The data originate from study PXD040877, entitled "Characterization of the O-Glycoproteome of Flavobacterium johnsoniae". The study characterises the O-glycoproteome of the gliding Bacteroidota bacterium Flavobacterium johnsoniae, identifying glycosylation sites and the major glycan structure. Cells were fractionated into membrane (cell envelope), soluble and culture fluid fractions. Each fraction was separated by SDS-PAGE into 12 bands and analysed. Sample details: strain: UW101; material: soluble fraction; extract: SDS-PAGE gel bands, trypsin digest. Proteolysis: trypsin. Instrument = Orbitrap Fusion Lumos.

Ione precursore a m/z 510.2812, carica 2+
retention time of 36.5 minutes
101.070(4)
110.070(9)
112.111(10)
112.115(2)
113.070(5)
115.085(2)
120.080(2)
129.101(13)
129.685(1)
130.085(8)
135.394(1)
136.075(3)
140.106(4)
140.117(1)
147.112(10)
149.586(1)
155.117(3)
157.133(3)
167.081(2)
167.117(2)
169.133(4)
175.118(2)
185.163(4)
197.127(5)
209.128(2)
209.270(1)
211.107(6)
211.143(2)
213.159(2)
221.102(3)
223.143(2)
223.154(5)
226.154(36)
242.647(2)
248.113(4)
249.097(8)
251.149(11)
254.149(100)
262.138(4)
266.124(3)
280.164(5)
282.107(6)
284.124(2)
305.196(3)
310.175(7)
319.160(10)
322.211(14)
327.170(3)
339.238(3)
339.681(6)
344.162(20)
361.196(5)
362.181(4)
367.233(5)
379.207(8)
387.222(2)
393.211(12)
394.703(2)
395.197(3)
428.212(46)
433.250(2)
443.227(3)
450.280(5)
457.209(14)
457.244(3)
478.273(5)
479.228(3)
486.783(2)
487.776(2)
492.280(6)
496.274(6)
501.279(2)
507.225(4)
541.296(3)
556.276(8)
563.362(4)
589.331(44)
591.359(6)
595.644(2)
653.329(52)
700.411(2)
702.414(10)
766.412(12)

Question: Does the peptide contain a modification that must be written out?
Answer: Yes, the following: an acetaldehyde adduct on the N-terminus and oxidation on M6.

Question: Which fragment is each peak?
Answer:
147.11  y1+
310.18  y2+
457.21  y3+
556.28  y4+
653.33  y5+
327.17  y5++
766.41  y6+
140.11  b1+
254.15  b2+
367.23  b3+
129.10  y1-H2O+
130.09  y1-NH3+
393.21  y3-CH4SO+
492.28  y4-CH4SO+
589.33  y5-CH4SO+
702.41  y6-CH4SO+
112.11  a1+
226.15  a2+
339.24  a3+
501.28  precursor-H2O++
169.13  int PV-CO
197.13  int PV
211.14  int IP
344.16  int PVM[+15.9949]
457.24  int IPVM[+15.9949]
507.23  int PVM[+15.9949]Y
136.08  imm Y

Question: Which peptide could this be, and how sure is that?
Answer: [+26.0157]-LNIPVM[+15.9949]YK - 90%